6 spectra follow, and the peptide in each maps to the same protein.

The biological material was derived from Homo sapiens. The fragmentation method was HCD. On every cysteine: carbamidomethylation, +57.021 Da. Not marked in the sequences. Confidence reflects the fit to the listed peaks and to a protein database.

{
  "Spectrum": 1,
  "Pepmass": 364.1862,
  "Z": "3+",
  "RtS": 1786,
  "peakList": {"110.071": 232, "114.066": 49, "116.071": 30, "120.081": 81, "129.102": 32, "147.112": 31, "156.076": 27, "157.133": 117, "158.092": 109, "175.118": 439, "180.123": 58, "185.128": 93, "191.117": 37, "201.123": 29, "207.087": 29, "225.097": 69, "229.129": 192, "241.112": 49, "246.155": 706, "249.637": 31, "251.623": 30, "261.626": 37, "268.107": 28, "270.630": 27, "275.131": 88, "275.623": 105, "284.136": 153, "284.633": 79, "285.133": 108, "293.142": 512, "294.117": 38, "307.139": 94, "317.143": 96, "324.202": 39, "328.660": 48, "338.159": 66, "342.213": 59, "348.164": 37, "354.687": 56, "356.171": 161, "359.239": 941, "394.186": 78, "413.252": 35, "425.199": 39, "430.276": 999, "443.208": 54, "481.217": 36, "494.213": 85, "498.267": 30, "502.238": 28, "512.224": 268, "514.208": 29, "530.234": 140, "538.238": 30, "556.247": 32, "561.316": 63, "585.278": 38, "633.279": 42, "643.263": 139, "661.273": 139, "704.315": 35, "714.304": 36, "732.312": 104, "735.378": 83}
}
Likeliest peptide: AFHSSMALAR
How sure: 99%
Competing matches: none
Marked peaks:
  110.07 imm. H
  120.08 imm. F
  157.13 internal AL-CO
  158.09 y1-NH3
  175.12 y1
  180.12 y3²⁺
  185.13 internal AL
  191.12 a2
  207.09 internal HS-H2O
  225.10 internal HS
  229.13 y2-NH3
  246.16 y2
  285.13 internal FH
  338.16 b3-H2O
  342.21 y3-NH3
  356.17 b3
  359.24 y3
  413.25 y4-NH3
  430.28 y4
  502.24 a5
  512.22 b5-H2O
  530.23 b5
  561.32 y5
  633.28 a6
  643.26 b6-H2O
  661.27 b6
  704.32 a7
  714.30 b7-H2O
  732.31 b7
  735.38 y7

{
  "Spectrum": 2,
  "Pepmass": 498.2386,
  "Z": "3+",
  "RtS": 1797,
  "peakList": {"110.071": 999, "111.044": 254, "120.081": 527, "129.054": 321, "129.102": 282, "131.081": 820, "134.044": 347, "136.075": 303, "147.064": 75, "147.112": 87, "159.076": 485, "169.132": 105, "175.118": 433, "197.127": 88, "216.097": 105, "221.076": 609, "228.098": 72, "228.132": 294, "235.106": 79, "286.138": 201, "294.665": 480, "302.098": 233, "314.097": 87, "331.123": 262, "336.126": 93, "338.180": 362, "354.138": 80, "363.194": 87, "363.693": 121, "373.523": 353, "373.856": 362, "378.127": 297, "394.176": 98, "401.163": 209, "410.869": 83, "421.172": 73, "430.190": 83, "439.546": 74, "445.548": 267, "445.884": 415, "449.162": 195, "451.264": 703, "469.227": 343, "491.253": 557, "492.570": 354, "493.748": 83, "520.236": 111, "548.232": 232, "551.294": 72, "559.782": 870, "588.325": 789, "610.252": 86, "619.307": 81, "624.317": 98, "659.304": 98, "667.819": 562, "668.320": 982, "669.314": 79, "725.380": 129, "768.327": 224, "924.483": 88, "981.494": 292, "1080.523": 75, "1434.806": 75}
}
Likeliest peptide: SASEHGAQHHIYR
How sure: 99%
Competing matches: none
Marked peaks:
  110.07 imm. H
  131.08 a2
  136.08 imm. Y
  159.08 b2
  175.12 y1
  228.10 b3-H2O
  294.67 y4²⁺
  336.13 internal SEH-H2O
  338.18 y2
  354.14 internal SEH
  363.19 y5²⁺
  445.55 y11³⁺
  445.88 y11³⁺ isotope
  451.26 y3
  469.23 y12³⁺
  491.25 y8²⁺
  559.78 y9²⁺
  588.33 y4
  659.30 y11-NH3²⁺
  667.82 y11²⁺
  725.38 y5
  768.33 b8
  924.48 y7
  981.49 y8

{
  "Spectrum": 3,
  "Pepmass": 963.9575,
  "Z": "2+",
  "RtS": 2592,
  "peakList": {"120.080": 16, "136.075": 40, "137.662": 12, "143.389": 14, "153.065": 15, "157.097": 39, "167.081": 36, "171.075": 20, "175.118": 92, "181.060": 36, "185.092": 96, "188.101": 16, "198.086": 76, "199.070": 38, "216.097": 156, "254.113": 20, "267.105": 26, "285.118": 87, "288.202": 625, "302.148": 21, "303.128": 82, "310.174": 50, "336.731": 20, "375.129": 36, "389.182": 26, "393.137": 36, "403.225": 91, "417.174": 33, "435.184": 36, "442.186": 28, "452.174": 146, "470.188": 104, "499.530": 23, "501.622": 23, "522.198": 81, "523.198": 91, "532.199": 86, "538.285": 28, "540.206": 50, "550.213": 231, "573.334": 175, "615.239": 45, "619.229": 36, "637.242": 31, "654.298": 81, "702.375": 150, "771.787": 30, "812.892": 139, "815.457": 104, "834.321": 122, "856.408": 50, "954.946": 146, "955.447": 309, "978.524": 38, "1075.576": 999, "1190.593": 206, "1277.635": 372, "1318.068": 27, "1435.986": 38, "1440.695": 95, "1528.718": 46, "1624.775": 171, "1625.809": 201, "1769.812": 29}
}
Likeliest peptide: QSSPSYSDPYLEAVDIR
How sure: 99%
Competing matches: none
Marked peaks:
  136.08 imm. Y
  157.10 internal SP-CO
  167.08 internal SP-H2O
  175.12 y1
  185.09 internal SP
  188.10 a2
  198.09 b2-H2O
  199.07 b2-NH3
  216.10 b2
  285.12 b3-H2O
  288.20 y2
  303.13 b3
  403.23 y3
  435.18 internal SPSY
  470.19 b5-NH3
  538.29 y9²⁺
  550.21 internal PSYSD
  573.33 y5
  702.38 y6
  812.89 y14²⁺
  815.46 y7
  834.32 b8-H2O
  856.41 y15²⁺
  954.95 precursor-H2O²⁺
  955.45 precursor-NH3²⁺
  978.52 y8
  1075.58 y9
  1190.59 y10
  1277.64 y11
  1440.70 y12
  1624.78 y14

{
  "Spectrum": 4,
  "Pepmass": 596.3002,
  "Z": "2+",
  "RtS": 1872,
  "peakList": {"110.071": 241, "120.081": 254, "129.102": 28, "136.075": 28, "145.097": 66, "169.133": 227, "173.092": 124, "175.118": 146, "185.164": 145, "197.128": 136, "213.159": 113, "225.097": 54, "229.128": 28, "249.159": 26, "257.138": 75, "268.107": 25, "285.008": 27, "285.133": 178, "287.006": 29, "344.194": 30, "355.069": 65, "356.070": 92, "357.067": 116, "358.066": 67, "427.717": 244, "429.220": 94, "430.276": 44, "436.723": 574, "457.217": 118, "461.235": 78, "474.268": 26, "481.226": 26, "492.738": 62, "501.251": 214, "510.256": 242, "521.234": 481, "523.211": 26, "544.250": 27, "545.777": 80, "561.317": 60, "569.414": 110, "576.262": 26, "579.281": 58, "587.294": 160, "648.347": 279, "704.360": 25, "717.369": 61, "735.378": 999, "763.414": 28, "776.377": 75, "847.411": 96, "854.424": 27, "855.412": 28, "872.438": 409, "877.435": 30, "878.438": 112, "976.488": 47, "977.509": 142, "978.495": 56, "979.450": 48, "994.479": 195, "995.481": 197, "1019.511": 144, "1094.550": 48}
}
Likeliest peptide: TAFHSSMALAR
How sure: 99%
Competing matches: none
Marked peaks:
  110.07 imm. H
  120.08 imm. F
  145.10 a2
  173.09 b2
  175.12 y1
  225.10 internal HS
  229.13 y2-NH3
  257.14 internal FH-CO
  285.13 internal FH
  427.72 y8-H2O²⁺
  429.22 a4
  430.28 y4
  436.72 y8²⁺
  457.22 b4
  501.25 y9-H2O²⁺
  510.26 y9²⁺
  544.25 b5
  545.78 y10²⁺
  561.32 y5
  587.29 precursor-H2O²⁺
  648.35 y6
  717.37 y7-H2O
  735.38 y7
  854.42 y8-H2O
  855.41 y8-NH3
  872.44 y8
  1019.51 y9

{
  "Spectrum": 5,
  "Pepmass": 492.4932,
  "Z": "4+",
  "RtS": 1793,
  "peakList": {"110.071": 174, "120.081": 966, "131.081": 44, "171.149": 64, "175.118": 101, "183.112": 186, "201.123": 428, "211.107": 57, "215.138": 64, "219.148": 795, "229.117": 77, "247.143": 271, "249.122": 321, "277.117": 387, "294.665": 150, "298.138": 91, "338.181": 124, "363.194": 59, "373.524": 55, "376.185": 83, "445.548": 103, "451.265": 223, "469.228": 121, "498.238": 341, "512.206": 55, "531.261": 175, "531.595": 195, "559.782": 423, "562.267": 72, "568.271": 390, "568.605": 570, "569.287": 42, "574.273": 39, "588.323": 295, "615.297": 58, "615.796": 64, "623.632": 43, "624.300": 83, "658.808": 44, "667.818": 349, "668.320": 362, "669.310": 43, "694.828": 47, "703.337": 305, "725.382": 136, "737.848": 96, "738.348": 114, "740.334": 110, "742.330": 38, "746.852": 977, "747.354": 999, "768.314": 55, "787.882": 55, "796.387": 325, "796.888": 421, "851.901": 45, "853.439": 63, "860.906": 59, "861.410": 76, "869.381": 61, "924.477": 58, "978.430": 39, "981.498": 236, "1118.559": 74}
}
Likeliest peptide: VFEVSASEHGAQHHIYR
How sure: 99%
Competing matches: none
Marked peaks:
  110.07 imm. H
  120.08 imm. F
  175.12 y1
  201.12 internal EV-CO
  211.11 internal EV-H2O
  219.15 a2
  229.12 internal EV
  247.14 b2
  249.12 internal FE-CO
  277.12 internal FE
  294.67 y4²⁺
  338.18 y2
  363.19 y5²⁺
  373.52 y9³⁺
  376.19 b3
  445.55 y11³⁺
  451.27 y3
  469.23 y12³⁺
  498.24 y13³⁺
  531.26 y14³⁺
  531.60 y14³⁺ isotope
  559.78 y9²⁺
  574.27 y15³⁺
  588.32 y4
  615.30 y10-H2O²⁺
  615.80 y10-H2O²⁺ isotope
  624.30 y10²⁺
  658.81 y11-H2O²⁺
  667.82 y11²⁺
  668.32 y11²⁺ isotope
  694.83 y12-NH3²⁺
  703.34 y12²⁺
  725.38 y5
  737.85 y13-H2O²⁺
  738.35 y13-H2O²⁺ isotope
  746.85 y13²⁺
  747.35 y13²⁺ isotope
  796.39 y14²⁺
  796.89 y14²⁺ isotope
  851.90 y15-H2O²⁺
  853.44 y6
  860.91 y15²⁺
  861.41 y15²⁺ isotope
  924.48 y7
  981.50 y8
  1118.56 y9

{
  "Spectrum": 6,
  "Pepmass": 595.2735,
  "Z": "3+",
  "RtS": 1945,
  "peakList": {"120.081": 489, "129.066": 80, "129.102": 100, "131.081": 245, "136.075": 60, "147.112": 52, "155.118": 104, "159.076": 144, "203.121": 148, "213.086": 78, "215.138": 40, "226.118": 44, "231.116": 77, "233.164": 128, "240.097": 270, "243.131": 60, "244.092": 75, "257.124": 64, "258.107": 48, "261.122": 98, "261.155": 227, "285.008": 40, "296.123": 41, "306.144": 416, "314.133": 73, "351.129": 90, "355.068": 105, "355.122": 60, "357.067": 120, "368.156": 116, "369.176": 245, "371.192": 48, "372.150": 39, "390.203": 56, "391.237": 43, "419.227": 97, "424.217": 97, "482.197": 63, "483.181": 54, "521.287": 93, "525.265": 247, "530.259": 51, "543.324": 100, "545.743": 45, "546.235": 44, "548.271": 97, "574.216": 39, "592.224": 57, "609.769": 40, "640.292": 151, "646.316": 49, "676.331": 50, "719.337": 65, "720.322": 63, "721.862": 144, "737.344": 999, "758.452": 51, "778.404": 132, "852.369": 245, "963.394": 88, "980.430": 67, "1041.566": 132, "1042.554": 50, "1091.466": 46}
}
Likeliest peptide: SAFLEQQQDPDTYNK
How sure: 99%
Competing matches: none
Marked peaks:
  120.08 imm. F
  129.10 y1-H2O
  131.08 y2²⁺
  136.08 imm. Y
  147.11 y1
  159.08 b2
  213.09 internal DP
  215.14 internal LE-CO
  240.10 internal EQ-H2O
  243.13 internal LE
  244.09 internal QD
  257.12 internal QQ
  258.11 internal EQ
  261.16 y2
  296.12 internal PDT-H2O
  306.14 b3
  314.13 internal PDT
  369.18 y6²⁺
  371.19 internal LEQ
  372.15 internal QQD
  390.20 internal FLE
  419.23 b4
  424.22 y3
  525.27 y4
  530.26 b5-H2O
  545.74 y9-H2O²⁺
  546.24 y9-NH3²⁺
  548.27 b5
  609.77 y10-H2O²⁺
  640.29 y5
  676.33 b6
  719.34 y6-H2O
  720.32 y6-NH3
  737.34 y6
  852.37 y7
  963.39 y8-NH3
  980.43 y8
  1091.47 y9-NH3

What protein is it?
Transcriptional enhancer factor TEF-3 (TEAD4, Q15561).

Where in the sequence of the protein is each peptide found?
TAFHSSMALAR (142-152), AFHSSMALAR (143-152), SAFLEQQQDPDTYNK (230-244), QSSPSYSDPYLEAVDIR (252-268), VFEVSASEHGAQHHIYR (414-430), SASEHGAQHHIYR (418-430).

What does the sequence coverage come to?
The sequence coverage is 60 of 434 residues, equal to 14%.